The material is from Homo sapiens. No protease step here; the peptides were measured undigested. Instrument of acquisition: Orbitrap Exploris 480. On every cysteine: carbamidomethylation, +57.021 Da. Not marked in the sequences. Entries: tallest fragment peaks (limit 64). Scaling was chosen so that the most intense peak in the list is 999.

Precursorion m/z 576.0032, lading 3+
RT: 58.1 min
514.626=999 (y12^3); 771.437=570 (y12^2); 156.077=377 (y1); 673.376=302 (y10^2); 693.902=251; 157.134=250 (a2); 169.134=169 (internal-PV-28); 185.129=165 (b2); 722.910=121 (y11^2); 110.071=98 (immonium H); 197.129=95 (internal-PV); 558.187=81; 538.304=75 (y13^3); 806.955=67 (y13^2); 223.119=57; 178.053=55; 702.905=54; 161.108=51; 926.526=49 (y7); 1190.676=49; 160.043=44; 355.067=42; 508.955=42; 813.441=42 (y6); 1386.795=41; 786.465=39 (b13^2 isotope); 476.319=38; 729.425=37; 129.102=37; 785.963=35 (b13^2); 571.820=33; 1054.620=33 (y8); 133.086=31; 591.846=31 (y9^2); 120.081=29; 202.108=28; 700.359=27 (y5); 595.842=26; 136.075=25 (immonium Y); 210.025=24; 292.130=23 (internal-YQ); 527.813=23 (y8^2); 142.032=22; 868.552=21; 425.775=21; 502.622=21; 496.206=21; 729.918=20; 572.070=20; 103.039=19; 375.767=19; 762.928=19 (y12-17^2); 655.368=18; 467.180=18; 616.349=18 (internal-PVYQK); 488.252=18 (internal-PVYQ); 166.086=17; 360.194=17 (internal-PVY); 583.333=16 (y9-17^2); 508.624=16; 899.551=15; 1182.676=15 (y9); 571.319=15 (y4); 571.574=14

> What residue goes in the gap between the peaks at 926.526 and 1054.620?
Gap 128.094: lysine (K), residue mass 128.095.

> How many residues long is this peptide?
14 amino acid residues.

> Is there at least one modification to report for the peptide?
Negative.

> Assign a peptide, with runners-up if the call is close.
  LAPVYQKLLERMKH (prob. 0.99)